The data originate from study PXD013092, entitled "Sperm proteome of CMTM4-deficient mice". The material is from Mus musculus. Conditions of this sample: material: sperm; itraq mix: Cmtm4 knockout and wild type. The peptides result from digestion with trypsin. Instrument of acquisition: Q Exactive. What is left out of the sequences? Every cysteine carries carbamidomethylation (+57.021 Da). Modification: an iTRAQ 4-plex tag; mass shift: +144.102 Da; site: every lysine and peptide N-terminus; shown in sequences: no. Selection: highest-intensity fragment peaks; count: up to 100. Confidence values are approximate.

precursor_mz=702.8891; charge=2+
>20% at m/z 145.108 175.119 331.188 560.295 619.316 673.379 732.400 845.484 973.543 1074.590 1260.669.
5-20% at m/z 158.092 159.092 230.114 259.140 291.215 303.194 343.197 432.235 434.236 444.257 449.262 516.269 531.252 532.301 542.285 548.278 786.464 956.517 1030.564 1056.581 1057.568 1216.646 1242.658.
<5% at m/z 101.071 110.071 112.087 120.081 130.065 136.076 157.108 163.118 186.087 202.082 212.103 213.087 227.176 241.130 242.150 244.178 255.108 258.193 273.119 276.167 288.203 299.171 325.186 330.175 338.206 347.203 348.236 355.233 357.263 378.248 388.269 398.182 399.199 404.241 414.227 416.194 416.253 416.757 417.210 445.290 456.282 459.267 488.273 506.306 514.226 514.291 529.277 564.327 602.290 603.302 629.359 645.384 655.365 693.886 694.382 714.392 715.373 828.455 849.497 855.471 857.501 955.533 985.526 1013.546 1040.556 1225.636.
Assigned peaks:
* 101.071 = imm(Q)
* 112.087 = imm(R-NH3)
* 145.108 = cleaved tag
* 157.108 = y1-H2O
* 158.092 = y1-NH3
* 159.092 = imm(W)
* 175.119 = y1
* 186.087 = int AN
* 202.082 = int NS
* 212.103 = int TQ-H2O
* 227.176 = int LL
* 230.114 = int TQ
* 242.150 = int QL
* 255.108 = int ANS-H2O
* 259.140 = y2-NH3
* 273.119 = int ANS
* 276.167 = y2
* 299.171 = int LAN
* 303.194 = a1
* 325.186 = int TQL-H2O
* 330.175 = y3-NH3
* 331.188 = b1
* 343.197 = int TQL
* 347.203 = y3
* 355.233 = int QLL
* 404.241 = a2
* 414.227 = b2-H2O
* 417.210 = y4-NH3
* 432.235 = b2
* 434.236 = y4
* 456.282 = int TQLL
* 531.252 = y5-NH3
* 532.301 = a3
* 542.285 = b3-H2O
* 548.278 = y5
* 560.295 = b3
* 602.290 = y6-NH3
* 619.316 = y6
* 645.384 = a4
* 655.365 = b4-H2O
* 673.379 = b4
* 693.886 = precursor-H2O++
* 694.382 = precursor-NH3++
* 714.392 = y7-H2O
* 715.373 = y7-NH3
* 732.400 = y7
* 786.464 = b5
* 828.455 = y8-NH3
* 845.484 = y8
* 857.501 = b6
* 955.533 = y9-H2O
* 956.517 = y9-NH3
* 973.543 = y9
* 1040.556 = b8-H2O
* 1056.581 = y10-H2O
* 1057.568 = y10-NH3
* 1074.590 = y10
Leading candidate: WTQLLANSATR (99%)
Modified residues: only the fixed ones
Theoretical neutral mass: 1403.7643 Da
Precursor mass error: -0.5 ppm
Bond coverage: 10 of 10
From protein: Spectrin alpha chain, non-erythrocytic 1 (Sptan1, P16546)
Taxon: Mus musculus
Precursor neutral mass: 1403.764 Da